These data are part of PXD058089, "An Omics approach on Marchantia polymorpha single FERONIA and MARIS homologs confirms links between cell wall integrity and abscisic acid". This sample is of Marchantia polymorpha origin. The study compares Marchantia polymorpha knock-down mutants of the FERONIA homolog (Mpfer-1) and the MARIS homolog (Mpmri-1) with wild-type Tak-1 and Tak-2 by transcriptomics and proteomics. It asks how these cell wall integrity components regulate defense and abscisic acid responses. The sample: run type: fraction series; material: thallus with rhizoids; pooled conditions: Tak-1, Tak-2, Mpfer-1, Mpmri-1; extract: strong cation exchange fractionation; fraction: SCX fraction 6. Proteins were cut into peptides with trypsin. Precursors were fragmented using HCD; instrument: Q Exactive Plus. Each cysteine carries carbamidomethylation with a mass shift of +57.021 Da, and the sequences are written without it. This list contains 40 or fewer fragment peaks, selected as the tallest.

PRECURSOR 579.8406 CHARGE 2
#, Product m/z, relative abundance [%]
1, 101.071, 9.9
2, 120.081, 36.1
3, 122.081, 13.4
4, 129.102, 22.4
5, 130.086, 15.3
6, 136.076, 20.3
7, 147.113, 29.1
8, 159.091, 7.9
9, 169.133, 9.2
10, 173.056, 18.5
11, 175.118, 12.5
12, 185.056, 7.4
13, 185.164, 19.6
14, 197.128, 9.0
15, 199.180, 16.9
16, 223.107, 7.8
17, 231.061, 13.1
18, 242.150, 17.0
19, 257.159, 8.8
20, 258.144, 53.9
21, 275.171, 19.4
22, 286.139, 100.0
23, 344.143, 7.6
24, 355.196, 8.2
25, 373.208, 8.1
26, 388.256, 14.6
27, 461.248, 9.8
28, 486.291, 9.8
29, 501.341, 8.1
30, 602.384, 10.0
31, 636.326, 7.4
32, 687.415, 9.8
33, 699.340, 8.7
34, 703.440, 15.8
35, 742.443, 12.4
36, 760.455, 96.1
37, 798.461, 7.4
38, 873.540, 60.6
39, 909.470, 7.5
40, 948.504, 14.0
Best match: DGLLGTTLLQK (99%)
Mods: none
Theoretical neutral mass: 1157.6656 Da
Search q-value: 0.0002
Assignments: {"147.113": "y1", "275.171": "y2", "388.256": "y3", "501.341": "y4", "602.384": "y5", "703.440": "y6", "760.455": "y7", "873.540": "y8", "173.056": "b2", "286.139": "b3", "129.102": "y1-H2O", "130.086": "y1-NH3", "257.159": "y2-H2O", "742.443": "y7-H2O", "258.144": "a3", "242.150": "LQ internal", "373.208": "LGTT internal", "101.071": "Imm-Q"}